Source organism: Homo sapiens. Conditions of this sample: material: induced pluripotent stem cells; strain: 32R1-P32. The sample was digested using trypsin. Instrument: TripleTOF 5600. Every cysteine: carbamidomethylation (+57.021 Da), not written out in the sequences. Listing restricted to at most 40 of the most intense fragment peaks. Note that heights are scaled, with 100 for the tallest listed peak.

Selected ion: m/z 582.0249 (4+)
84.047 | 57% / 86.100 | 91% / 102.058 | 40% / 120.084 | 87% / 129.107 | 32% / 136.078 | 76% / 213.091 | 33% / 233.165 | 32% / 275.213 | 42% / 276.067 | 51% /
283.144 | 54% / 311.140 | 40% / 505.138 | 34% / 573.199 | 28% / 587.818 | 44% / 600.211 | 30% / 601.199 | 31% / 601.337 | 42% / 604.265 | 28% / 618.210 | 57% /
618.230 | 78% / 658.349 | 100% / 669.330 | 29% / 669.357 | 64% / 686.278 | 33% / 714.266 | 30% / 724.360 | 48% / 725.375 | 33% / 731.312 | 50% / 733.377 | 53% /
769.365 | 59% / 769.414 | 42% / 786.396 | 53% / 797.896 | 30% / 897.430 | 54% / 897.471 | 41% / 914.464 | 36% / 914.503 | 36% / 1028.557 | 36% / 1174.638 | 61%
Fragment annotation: y2 +KK = 275.213, y6 = 601.337, y7 +G = 658.349, y8 +Q = 786.396, y9 +Q = 914.464, y11 +FI = 1174.638, y11^2 = 587.818, y12^2 +Y = 669.357, y13^2 +Q = 733.377, y14^2 +E = 797.896, b5 = 618.210, b6 +L = 731.312, y9-17 = 897.430, y13-18^2 = 724.360, b5-18 = 600.211, b5-17 = 601.199, b6-17 = 714.266, int DC = 276.067, int YF-28 = 283.144, int YF = 311.140, int DCDN = 505.138, imm(Y) = 136.078
Peptide call: IDCDNLEQYFIQQGGGPDKK
Probability correct: 0.99
Modified residues: only the fixed ones
Formula: C100H153N27O35S
Theoretical neutral mass: 2324.0743 Da
Mass error: -1.6 ppm
Explained intensity: 57%
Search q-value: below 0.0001
Residues whose order the peaks leave open: I1-N5, F10-I11, G15-D18